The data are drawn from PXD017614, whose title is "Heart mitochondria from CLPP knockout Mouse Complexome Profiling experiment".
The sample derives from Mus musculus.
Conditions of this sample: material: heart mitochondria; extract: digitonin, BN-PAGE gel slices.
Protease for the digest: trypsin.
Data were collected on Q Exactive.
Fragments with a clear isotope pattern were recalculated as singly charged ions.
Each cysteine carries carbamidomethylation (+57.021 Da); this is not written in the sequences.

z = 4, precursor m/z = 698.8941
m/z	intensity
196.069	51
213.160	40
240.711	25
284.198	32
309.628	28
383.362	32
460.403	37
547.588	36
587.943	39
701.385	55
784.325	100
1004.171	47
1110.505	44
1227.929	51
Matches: {"VIALIGIATAADGLVTQYHALPVETQK": "60%"}
Neutral mass: 2791.547 Da
Annotated peaks:
- 701.385: y6
- 213.160: b2
- 284.198: b3